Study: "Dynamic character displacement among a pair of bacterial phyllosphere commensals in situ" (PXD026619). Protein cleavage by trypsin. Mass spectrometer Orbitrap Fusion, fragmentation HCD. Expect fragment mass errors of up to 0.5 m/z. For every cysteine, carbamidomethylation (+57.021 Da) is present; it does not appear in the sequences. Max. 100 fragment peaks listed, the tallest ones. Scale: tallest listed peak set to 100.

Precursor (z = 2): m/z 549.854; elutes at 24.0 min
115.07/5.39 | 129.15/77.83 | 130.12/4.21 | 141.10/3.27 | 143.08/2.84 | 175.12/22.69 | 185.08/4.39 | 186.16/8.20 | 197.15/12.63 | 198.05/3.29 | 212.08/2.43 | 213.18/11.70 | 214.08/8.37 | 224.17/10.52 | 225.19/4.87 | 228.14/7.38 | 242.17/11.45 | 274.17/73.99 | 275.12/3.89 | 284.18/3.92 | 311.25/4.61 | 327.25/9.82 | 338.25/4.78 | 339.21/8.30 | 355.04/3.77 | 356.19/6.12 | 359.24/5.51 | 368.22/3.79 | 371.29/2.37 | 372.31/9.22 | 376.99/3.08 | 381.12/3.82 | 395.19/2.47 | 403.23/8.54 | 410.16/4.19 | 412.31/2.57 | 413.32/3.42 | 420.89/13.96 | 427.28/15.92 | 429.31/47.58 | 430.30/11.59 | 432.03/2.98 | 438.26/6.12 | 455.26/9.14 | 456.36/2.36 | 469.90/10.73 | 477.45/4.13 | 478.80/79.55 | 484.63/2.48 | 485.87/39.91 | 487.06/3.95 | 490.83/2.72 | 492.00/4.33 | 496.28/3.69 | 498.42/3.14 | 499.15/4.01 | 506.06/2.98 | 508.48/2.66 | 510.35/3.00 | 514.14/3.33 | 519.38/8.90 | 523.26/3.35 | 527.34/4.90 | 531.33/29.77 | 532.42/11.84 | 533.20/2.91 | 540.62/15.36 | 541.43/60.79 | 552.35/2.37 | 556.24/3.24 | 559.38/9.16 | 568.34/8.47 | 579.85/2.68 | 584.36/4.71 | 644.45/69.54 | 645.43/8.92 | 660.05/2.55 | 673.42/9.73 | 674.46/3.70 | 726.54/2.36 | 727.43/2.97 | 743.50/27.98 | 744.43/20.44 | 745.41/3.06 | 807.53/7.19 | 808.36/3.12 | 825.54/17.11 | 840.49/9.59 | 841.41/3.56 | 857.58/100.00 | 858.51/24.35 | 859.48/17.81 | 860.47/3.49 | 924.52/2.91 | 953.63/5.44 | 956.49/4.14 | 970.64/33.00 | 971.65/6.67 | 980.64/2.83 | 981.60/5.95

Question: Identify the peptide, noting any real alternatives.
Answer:
1. KINVIKEVR: 99%

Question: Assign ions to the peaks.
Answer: y1+ = 175.12, b2-H2O+ = 224.17, b2+ = 242.17, y2+ = 274.17, b3-H2O+ = 338.25, b3-NH3+ = 339.21, b3+ = 356.19, y6++ = 372.31, y3+ = 403.23, a4+ = 427.28, y7++ = 429.31, b4-NH3+ = 438.26, b4+ = 455.26, b4+ isotope = 456.36, y8++ = 485.87, y4+ = 531.33, y4+ isotope = 532.42, b5+ = 568.34, y5+ = 644.45, y5+ isotope = 645.43, y6+ = 743.50, b7-H2O+ = 807.53, b7-H2O+ isotope = 808.36, b7+ = 825.54, y7-NH3+ = 840.49, y7-NH3+ isotope = 841.41, y7+ = 857.58, y7+ isotope = 858.51, b8+ = 924.52, y8-NH3+ = 953.63, y8+ = 970.64, y8+ isotope = 971.65